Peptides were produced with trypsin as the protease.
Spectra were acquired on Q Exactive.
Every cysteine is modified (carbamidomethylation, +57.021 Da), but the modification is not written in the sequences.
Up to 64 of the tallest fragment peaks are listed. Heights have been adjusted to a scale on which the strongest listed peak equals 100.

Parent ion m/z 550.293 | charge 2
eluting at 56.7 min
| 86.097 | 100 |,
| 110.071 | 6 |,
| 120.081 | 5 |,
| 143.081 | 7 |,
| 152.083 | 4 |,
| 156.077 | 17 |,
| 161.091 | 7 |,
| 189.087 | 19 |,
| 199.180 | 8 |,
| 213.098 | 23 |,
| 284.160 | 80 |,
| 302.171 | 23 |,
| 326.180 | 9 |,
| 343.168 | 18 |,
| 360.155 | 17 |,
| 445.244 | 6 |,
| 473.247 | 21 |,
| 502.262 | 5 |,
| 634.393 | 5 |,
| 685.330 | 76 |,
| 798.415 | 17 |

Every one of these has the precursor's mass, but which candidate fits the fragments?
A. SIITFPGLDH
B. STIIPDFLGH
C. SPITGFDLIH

B, STIIPDFLGH. The matched b and y ions number 3 for A, 9 for B and 1 for C.

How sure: 0.99
Fragment matches: 86.097 = immonium L/I, 110.071 = immonium H, 120.081 = immonium F, 156.077 = y1, 161.091 = a2, 189.087 = b2, 213.098 = y2, 284.160 = b3-H2O, 302.171 = b3, 326.180 = y3, 343.168 = y6²⁺, 360.155 = int(PDF), 473.247 = y4, 685.330 = y6, 798.415 = y7